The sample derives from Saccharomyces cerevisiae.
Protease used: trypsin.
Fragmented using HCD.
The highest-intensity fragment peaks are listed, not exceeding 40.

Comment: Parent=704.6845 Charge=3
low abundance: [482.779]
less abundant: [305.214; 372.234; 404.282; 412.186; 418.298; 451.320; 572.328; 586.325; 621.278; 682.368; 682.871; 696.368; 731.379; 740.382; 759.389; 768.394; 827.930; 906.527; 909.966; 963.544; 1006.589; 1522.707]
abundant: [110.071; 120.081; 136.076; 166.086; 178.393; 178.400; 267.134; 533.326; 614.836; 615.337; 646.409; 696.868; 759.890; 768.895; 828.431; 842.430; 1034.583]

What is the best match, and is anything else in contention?
#1 [+304.2071]-VELPYGAHGYSGFYTF (confidence 99%)

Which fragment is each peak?
110.071 (imm(H)), 120.081 (imm(F)), 136.076 (imm(Y)), 166.086 (y1), 267.134 (y2), 305.214 (cleaved tag), 404.282 (b1), 412.186 (y3-H2O), 533.326 (b2), 586.325 (b8^2+), 614.836 (b9^2+), 615.337 (b9^2+ M+1), 646.409 (b3), 696.368 (b10^2+), 696.868 (b10^2+ M+1), 759.389 (b12-H2O^2+), 768.394 (b12^2+), 906.527 (b5), 963.544 (b6), 1006.589 (a7), 1034.583 (b7)

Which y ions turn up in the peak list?
y1 and y2.